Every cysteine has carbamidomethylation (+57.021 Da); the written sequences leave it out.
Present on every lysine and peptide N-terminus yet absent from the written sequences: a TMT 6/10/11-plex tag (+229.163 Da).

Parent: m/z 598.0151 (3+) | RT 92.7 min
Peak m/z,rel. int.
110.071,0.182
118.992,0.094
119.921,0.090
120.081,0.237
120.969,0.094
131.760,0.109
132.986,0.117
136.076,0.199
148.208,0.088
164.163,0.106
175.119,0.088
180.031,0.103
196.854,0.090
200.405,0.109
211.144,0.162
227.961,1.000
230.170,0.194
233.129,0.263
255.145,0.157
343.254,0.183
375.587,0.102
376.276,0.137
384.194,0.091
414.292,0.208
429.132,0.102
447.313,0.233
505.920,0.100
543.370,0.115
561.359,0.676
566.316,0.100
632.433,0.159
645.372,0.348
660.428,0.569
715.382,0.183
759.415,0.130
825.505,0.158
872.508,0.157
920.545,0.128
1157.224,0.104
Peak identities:
m/z 175.119: y1
m/z 645.372: y5
m/z 759.415: y6
m/z 343.254: b1
m/z 414.292: b2
m/z 561.359: b3
m/z 660.428: b4
m/z 920.545: b6
m/z 255.145: y2-NH3
m/z 632.433: a4
m/z 211.144: int. PL
m/z 120.081: Imm-F
m/z 136.076: Imm-Y
m/z 230.170: tag ion
Likeliest peptide: LAFVPYINPLYPR [99%]
Formula: C86[13C]4H135N18[15N]O19; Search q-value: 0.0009; From protein: GEO02646p1 (Dmel\CG34214, Q6IGX8); Protein positions: 14-26; Species: Drosophila melanogaster; Neutral mass: 1791.023 Da; Order taken from the database: P5-Y6, P9-P12

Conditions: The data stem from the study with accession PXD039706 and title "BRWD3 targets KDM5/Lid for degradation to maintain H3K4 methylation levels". Source species: Drosophila melanogaster. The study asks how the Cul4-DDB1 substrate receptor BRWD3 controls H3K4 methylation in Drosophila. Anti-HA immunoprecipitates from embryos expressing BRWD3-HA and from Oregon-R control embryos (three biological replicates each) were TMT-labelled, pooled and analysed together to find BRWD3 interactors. Conditions of this sample: material: embryos; time: 18-24 h after egg laying; extract: anti-HA immunoprecipitation; mixed conditions: BRWD3-HA IP and Oregon-R control IP, 3 replicates each. Peptides were generated by digestion with trypsin. Setup: Orbitrap Fusion, HCD.